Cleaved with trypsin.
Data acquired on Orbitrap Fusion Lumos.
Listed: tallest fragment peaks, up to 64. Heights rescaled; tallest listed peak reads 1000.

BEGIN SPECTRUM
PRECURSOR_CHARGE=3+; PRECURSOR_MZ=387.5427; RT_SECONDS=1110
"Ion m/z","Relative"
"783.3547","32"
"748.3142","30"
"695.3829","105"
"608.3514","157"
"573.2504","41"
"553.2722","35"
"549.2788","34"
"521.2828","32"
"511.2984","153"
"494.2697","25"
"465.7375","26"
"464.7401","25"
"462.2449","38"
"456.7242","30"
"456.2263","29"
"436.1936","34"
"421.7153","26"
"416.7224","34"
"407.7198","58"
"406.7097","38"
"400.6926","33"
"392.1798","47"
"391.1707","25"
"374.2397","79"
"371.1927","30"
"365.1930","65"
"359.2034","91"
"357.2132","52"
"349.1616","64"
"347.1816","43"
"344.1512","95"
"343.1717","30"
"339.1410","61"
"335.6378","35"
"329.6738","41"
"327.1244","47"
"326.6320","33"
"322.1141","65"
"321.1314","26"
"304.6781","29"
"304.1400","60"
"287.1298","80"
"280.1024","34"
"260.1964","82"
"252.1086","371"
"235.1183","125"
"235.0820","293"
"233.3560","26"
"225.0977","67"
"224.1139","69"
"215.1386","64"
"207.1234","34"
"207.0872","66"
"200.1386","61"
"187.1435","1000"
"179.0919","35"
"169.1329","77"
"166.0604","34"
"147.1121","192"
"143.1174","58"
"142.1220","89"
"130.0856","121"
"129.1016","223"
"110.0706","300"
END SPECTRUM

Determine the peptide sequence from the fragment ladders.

The precursor at m/z 387.5427 with charge 3+ has a neutral mass of 1159.606 Da.

The y series is read from the C-terminus and starts from water plus a proton (19.018):
y1 147.1121: +128.0943 = K
y2 260.1964: +113.0843 = L/I
y3 374.2397: +114.0433 = N
y4 511.2984: +137.0587 = H
y5 608.3514: +97.0530 = P
y6 695.3829: +87.0315 = S
From the end of the y ladder to the whole peptide (MH+): 465.23 = residues not identified by this step

b series, reading in from the N-terminus, initial value a proton (1.007):
b2 215.1386: +214.1313 = a gap that fits L/I + T (order open)
b(n) 553.2722: +338.1336 = residues not identified by this step

From b 215.1386, y 695.3829 and the neutral mass: 251.10 = a gap that fits H + N (order open)

Together the steps give <gap 214.1313><gap 251.10>SPHNLK, with each open stretch written as its mass. Leu and Ile weigh the same, so both are written L.

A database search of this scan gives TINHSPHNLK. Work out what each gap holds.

The gap of 214.1313 is TI, calculated 214.132.
The gap of 251.10 is NH, calculated 251.102.
Peptide mass: 1159.610 Da (calculated).

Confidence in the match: 0.99
Fragment annotation: a2 = 187.1435, internal NH = 252.1086, immonium H = 110.0706, y1-H2O = 129.1016, y1 = 147.1121, y5 = 608.3514, y4 = 511.2984, internal PH = 235.1183, y1-NH3 = 130.0856, y6 = 695.3829, y2 = 260.1964, y3 = 374.2397, internal NH-CO = 224.1139, internal HS = 225.0977, internal HS-H2O = 207.0872, internal INH = 365.1930, b2 = 215.1386, internal PHN = 349.1616, internal NHS = 339.1410, y7-H2O^2 = 407.7198, y3-NH3 = 357.2132, internal PHNL = 462.2449, b5 = 553.2722, internal PH-CO = 207.1234, internal NHSP = 436.1936, y7^2 = 416.7224, y9-H2O^2 = 521.2828, y5^2 = 304.6781, internal NHS-H2O = 321.1314, y4-NH3 = 494.2697, y8-H2O^2 = 464.7401